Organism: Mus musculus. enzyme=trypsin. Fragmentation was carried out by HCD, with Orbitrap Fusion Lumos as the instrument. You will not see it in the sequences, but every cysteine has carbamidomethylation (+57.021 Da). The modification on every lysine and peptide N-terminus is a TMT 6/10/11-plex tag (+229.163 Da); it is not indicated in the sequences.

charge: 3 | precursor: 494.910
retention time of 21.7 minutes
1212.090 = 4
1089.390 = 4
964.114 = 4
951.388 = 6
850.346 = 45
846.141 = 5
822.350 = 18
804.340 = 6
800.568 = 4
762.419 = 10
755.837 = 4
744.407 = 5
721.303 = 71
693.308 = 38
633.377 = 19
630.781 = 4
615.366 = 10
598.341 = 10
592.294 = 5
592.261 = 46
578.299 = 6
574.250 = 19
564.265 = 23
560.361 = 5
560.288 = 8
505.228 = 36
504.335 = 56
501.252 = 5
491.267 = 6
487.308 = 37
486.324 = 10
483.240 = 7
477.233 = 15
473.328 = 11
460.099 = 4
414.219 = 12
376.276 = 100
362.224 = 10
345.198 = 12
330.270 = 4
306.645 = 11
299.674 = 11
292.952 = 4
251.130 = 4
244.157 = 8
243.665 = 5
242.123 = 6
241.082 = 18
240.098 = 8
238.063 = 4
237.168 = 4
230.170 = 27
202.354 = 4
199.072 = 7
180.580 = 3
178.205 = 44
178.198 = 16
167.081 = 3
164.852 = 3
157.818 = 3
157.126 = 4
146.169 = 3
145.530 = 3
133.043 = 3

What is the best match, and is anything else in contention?
DCSEEEQK (prob. 99%)

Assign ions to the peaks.
  376.276 y1 +K
  504.335 y2 +Q
  633.377 y3 +E
  762.419 y4 +E
  345.198 b1 +D
  505.228 b2 +C
  592.261 b3 +S
  721.303 b4 +E
  850.346 b5 +E
  486.324 y2-H2O
  487.308 y2-NH3
  244.157 y2-NH3++
  615.366 y3-H2O
  744.407 y4-H2O
  574.250 b3-H2O
  477.233 a2
  564.265 a3
  693.308 a4
  822.350 a5
  133.043 imm(C(cam))
  230.170 cleaved tag

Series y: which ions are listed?
y1, y2, y3 and y4.

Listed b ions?
b1, b2, b3, b4 and b5.

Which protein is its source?
Ubiquitin carboxyl-terminal hydrolase MINDY-3 (Mindy3, Q9CV28), residues 76 to 83.

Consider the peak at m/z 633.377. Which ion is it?
m/z 633.377 is y3: the last 3 residues (EQK), charge 1+.